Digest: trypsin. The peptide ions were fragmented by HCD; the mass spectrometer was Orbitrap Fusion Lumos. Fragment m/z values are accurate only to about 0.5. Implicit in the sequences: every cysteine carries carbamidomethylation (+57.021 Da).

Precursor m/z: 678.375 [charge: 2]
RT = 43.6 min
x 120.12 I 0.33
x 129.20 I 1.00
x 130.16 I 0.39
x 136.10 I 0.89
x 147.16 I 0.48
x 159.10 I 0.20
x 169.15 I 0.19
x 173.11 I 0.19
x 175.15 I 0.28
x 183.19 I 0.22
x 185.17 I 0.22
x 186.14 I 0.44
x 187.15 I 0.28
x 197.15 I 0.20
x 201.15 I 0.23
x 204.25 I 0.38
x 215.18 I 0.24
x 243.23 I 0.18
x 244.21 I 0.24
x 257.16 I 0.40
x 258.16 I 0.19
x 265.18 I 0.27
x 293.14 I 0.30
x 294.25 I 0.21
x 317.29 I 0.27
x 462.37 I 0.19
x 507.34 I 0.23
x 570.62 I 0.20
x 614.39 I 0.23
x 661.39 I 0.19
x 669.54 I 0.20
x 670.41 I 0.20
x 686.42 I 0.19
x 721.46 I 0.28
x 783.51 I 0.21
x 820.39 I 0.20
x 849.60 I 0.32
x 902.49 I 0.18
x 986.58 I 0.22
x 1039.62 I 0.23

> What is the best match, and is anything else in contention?
ANALHYLNAALGK (confident, 99%)

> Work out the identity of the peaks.
129.20 is y(1)-H2O | 136.10 is immonium Y | 147.16 is y(1) | 186.14 is b(2) | 257.16 is b(3) | 204.25 is y(2) | 849.60 is y(8) | 317.29 is y(3) | 1039.62 is b(10) | 507.34 is b(5) | 986.58 is y(9) | 783.51 is b(7) | 669.54 is prec-H2O^2 | 686.42 is y(7) | 169.15 is b(2)-NH3

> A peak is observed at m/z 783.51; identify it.
The ion at m/z 783.51 is b(7), corresponding to the first 7 residues (ANALHYL), charge 1+.